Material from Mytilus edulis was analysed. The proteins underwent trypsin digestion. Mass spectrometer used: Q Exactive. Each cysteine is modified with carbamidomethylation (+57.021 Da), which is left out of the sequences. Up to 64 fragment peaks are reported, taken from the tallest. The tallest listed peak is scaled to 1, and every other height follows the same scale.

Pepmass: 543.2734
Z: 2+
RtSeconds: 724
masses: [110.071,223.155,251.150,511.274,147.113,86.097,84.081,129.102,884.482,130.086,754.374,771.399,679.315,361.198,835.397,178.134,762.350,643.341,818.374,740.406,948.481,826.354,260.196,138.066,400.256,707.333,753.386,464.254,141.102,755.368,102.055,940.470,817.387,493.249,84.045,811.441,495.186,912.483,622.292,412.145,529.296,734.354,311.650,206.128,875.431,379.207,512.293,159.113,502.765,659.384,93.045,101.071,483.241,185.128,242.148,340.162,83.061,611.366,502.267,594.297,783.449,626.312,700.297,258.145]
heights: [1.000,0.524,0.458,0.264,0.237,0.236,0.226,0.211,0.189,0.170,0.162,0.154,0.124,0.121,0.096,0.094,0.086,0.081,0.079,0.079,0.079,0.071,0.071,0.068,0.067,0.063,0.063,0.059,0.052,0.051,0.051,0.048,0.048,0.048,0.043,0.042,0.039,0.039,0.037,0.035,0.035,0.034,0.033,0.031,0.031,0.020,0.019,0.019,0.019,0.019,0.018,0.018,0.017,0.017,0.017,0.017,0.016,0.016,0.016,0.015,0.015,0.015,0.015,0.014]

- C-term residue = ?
  Lysine (K).

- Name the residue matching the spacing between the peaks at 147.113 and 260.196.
  A residue mass of 113.084, that of leucine or isoleucine (L/I), matches the observed gap of 113.083.

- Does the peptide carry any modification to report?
  Yes. Modification entry: oxidation on M7.

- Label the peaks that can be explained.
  {"147.113": "y1", "260.196": "y2", "464.254": "y4", "707.333": "y6", "835.397": "y7", "948.481": "y8", "251.150": "b2", "379.207": "b3", "493.249": "b4", "622.292": "b5", "311.650": "b5^2", "679.315": "b6", "340.162": "b6^2", "826.354": "b7", "129.102": "y1-H2O", "130.086": "y1-NH3", "400.256": "y4-CH4SO", "529.296": "y5-CH4SO", "643.341": "y6-CH4SO", "771.399": "y7-CH4SO", "817.387": "y7-H2O", "818.374": "y7-NH3", "884.482": "y8-CH4SO", "361.198": "b3-H2O", "762.350": "b7-CH4SO", "875.431": "b8-CH4SO", "223.155": "a2", "594.297": "a5", "511.274": "precursor-CH4SO^2", "242.148": "int LQ", "84.045": "E-H2O immonium", "84.081": "K-NH3 immonium", "86.097": "L/I immonium", "101.071": "Q immonium", "102.055": "E immonium", "110.071": "H immonium"}

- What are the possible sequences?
  HLQNEGM[+15.9949]IK
Probability correct: 0.99

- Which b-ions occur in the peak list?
  b2, b3, b4, b5, b6 and b7.